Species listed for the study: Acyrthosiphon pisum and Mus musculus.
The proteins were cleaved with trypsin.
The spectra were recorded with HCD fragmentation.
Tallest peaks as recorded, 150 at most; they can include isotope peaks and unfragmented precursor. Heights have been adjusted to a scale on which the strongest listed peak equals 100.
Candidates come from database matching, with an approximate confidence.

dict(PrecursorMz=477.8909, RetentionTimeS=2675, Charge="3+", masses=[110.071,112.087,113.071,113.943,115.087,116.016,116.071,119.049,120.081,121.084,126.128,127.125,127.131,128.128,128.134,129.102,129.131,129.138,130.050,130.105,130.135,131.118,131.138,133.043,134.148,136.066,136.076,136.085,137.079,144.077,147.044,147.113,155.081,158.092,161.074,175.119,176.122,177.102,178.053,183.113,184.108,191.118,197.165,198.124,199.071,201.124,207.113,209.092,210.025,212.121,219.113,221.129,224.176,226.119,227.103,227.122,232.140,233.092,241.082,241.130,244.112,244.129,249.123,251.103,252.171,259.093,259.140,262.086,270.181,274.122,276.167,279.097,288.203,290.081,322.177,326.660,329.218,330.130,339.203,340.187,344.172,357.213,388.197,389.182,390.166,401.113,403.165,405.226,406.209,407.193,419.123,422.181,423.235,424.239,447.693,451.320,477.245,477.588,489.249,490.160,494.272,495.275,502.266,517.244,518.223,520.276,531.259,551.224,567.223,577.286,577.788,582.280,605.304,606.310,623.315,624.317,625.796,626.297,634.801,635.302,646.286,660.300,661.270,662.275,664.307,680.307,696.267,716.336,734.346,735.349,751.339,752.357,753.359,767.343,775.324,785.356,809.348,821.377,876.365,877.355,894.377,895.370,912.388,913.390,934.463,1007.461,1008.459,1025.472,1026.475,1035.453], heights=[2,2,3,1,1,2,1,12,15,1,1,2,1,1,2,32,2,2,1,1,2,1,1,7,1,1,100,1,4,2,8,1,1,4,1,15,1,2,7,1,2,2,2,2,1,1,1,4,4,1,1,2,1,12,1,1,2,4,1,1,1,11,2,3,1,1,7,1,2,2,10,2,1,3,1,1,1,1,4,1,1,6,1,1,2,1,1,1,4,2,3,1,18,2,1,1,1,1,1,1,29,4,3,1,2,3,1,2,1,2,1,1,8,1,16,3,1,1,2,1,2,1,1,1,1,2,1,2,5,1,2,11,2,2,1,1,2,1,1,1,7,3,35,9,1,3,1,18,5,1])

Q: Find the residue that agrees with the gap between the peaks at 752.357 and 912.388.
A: Measured gap 160.031 versus residue mass 160.031: a match to cysteine (C) with carbamidomethylation.

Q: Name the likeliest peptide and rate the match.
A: YDKIC(cam)EEAFTR
Estimated confidence: very high

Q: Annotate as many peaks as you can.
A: 136.076 -> Y immonium; 912.388 -> y7; 494.272 -> y4; 423.235 -> y3; 1025.472 -> y8; 623.315 -> y5; 120.081 -> F immonium; 175.119 -> y1; 752.357 -> y6; 244.129 -> int DK; 276.167 -> y2; 913.390 -> y7 isotope; 605.304 -> y5-H2O; 133.043 -> C(cam) immonium; 259.140 -> y2-NH3; 894.377 -> y7-H2O; 357.213 -> int DKI; 1026.475 -> y8 isotope; 734.346 -> y6-H2O; 158.092 -> y1-NH3; 406.209 -> y3-NH3; 137.079 -> Y immonium isotope; 495.275 -> y4 isotope; 290.081 -> int C(cam)E; 520.276 -> b4; 1007.461 -> y8-H2O; 251.103 -> a2; 895.370 -> y7-NH3; 419.123 -> int C(cam)EE; 624.317 -> y5 isotope; 502.266 -> b4-H2O; 191.118 -> int AF-CO; 753.359 -> y6 isotope; 279.097 -> b2; 274.122 -> int IC(cam); 112.087 -> R-NH3 immonium; 716.336 -> p++; 577.286 -> y9++; 634.801 -> y10++; 390.166 -> b3-NH3; 680.307 -> b5; 407.193 -> b3; 809.348 -> b6; 249.123 -> int FT; 424.239 -> y3 isotope; 221.129 -> int FT-CO; 262.086 -> int C(cam)E-CO; 490.160 -> int C(cam)EEA; 219.113 -> int AF; 403.165 -> int IC(cam)E; 241.082 -> int EE-H2O; 212.121 -> y3++; 1008.459 -> y8-H2O isotope; 517.244 -> int DKIC(cam); 389.182 -> b3-H2O; 625.796 -> y10-H2O++; 606.310 -> y5-H2O isotope; 626.297 -> y10-H2O++ isotope; 635.302 -> y10++ isotope; 531.259 -> int KIC(cam)E; 259.093 -> int EE; 405.226 -> y3-H2O; 447.693 -> y7-H2O++; 401.113 -> int C(cam)EE-H2O; 121.084 -> F immonium isotope; 735.349 -> y6-H2O isotope; 330.130 -> int EEA; 577.788 -> y9++ isotope; 176.122 -> y1 isotope